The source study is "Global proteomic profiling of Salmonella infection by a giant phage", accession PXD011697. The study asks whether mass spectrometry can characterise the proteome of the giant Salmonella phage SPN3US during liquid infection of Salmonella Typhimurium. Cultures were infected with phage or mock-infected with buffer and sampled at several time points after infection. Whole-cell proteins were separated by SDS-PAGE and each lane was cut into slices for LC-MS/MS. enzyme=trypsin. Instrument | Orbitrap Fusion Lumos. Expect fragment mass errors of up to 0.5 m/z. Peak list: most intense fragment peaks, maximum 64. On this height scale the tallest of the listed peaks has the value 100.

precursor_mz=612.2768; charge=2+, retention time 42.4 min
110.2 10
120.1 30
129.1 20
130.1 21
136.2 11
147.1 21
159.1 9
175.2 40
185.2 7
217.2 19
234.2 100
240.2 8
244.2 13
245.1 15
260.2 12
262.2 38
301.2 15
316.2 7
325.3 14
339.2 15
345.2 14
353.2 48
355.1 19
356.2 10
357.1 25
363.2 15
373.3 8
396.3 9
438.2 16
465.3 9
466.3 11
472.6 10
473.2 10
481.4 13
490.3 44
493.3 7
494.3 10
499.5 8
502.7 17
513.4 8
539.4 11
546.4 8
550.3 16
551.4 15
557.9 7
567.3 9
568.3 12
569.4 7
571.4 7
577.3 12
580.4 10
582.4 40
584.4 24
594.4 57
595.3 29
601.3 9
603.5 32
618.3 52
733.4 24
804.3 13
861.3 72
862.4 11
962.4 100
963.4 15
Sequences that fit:
* NFTGADQPSMR [0.99]
Modifications: none
Formula: C50H78N16O18S
Theoretical neutral mass: 1222.5401 Da
Intensity explained: 49%
Bond coverage: 7 of 10
Order not fixed by the main ion series: N1-F2, P8-M10
Peak assignments: 120.1 is F immonium | 175.2 is y1 | 234.2 is a2 | 244.2 is b2-H2O | 245.1 is b2-NH3 | 262.2 is b2 | 345.2 is b3-H2O | 363.2 is b3 | 473.2 is b5-H2O or y4-NH3 | 490.3 is y4 | 601.3 is y5-NH3 | 603.5 is parent-H2O++ | 618.3 is y5 | 733.4 is y6 | 804.3 is y7 | 861.3 is y8 | 862.4 is y8 M+1 | 962.4 is y9 | 963.4 is y9 M+1